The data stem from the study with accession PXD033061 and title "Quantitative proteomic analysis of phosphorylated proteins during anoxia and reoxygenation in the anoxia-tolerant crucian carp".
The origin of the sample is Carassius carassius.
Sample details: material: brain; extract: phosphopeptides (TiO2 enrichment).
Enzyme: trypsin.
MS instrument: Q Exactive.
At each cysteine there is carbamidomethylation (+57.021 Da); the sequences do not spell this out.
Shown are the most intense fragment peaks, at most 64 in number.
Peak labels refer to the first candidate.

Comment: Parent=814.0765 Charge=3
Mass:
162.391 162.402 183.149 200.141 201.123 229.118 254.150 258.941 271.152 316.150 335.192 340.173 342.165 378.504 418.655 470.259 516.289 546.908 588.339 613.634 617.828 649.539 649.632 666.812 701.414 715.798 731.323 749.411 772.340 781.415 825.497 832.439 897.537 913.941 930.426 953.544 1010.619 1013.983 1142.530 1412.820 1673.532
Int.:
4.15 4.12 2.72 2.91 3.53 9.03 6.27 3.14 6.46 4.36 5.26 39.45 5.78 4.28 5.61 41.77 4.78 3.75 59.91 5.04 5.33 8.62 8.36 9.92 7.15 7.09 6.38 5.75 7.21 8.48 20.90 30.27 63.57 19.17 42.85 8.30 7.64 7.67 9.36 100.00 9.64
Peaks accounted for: 1412.820 = y14 | 897.537 = y9 | 588.339 = y6 | 340.173 = b3-H3PO4 | 666.812 = b12-H3PO4++ | 781.415 = parent-H3PO4+++ | 1010.619 = y10 | 772.340 = b13++ | 701.414 = y7 | 715.798 = b12++ | 271.152 = b2 | 254.150 = internal PGV | 335.192 = y3 | 516.289 = internal PPAHL | 201.123 = internal VT
Matches:
1. RNS(+79.97)PIAQT(+79.97)PPAHLPVIPGVTSK	probable
Modifications: phosphorylation on S3 and phosphorylation on T8
Calculated monoisotopic mass: 2439.2077 Da
Error: +0.0 ppm
Share of listed intensity explained: 55%
Bonds covered: 7 of 21
Neutral mass: 2439.208 Da